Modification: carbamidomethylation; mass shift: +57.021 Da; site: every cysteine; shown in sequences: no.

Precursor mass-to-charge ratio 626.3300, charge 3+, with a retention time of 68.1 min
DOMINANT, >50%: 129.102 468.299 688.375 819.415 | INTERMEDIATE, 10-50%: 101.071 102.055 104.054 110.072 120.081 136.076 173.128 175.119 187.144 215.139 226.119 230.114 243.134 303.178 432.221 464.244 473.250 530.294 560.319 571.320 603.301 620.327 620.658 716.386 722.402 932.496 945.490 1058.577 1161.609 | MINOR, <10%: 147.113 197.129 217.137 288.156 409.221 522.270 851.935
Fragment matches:
mz,ion
175.119,y1+ +R
303.178,y2+ +Q
432.221,y3+ +E
560.319,y4+ +K
688.375,y5+ +Q
819.415,y6+ +M
932.496,y7+ +L
1161.609,y9+ +TQ
603.301,b5+
716.386,b6+ +L
409.221,b7++ +T
945.490,b8+ +Q
473.250,b8++
1058.577,b9+ +L
851.935,b14++
522.270,y8-NH3++
464.244,b8-H2O++
620.327,parent-H2O+++
620.658,parent-NH3+++
187.144,internal LT-CO
197.129,internal LT-H2O
215.139,internal LT
230.114,internal TQ
101.071,Imm-Q
102.055,Imm-E
104.054,Imm-M
120.081,Imm-F
Matches:
1) NGRQFLTQLMQKEQR (99%)
Chemical formula: C79H133N27O24S; Precursor error: -3.0 ppm; From protein: Splicing factor 3A subunit 1 (SF3A1, Q15459); Position in protein: 177-191

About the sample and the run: Sample organism: Homo sapiens. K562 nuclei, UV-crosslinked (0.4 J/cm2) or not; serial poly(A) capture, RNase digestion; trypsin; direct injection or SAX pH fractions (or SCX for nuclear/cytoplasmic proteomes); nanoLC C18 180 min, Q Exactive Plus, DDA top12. Sample details: strain: K562; material: nuclear fraction; extract: total protein; method: nanoLC-MS/MS Q Exactive Plus, data-dependent; fraction: unfractionated. Protease: trypsin. Fragmentation was done with HCD.